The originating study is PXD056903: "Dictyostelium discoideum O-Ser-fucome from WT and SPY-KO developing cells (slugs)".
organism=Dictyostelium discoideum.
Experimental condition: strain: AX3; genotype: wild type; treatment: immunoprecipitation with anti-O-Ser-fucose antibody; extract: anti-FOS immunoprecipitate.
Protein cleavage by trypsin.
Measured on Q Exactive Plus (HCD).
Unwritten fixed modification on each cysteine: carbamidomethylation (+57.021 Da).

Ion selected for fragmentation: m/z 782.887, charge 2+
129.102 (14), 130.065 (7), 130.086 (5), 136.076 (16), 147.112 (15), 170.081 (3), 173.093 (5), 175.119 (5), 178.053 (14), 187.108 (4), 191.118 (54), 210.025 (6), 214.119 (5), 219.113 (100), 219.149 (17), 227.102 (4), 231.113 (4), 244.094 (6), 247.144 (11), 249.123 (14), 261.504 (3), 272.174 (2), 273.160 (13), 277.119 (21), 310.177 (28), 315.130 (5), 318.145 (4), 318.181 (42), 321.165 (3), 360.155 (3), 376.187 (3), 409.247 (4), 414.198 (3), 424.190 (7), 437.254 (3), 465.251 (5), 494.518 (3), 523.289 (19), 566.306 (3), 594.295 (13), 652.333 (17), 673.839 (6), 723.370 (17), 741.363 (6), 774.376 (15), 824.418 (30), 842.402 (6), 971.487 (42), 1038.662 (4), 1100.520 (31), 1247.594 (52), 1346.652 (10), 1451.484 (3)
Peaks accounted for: {"147.112": "y1", "310.177": "y2", "409.247": "y3", "523.289": "y4", "652.333": "y5", "723.370": "y6", "824.418": "y7", "971.487": "y8", "1100.520": "y9", "1247.594": "y10", "1346.652": "y11", "673.839": "y11++", "219.113": "b2", "318.181": "b3", "465.251": "b4", "594.295": "b5", "741.363": "b6", "842.402": "b7", "129.102": "y1-H2O", "130.086": "y1-NH3", "191.118": "a2", "437.254": "a4", "774.376": "prec-NH3++", "173.093": "int. TA", "214.119": "int. NV", "219.149": "int. VF-CO", "231.113": "int. FT-H2O", "244.094": "int. EN", "247.144": "int. VF", "249.123": "int. FT", "277.119": "int. FE", "315.130": "int. AEN", "376.187": "int. VFE", "414.198": "int. AENV", "424.190": "int. FEF", "136.076": "immonium Y"}
What it could be:
  FAVFEFTAENVYK | 99%
Calculated monoisotopic mass: 1563.7609 Da
Cleavages seen: 11 of 12
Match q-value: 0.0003
Organism: Dictyostelium discoideum
Measured neutral mass: 1563.759 Da
Stretches of unproven order: F1-A2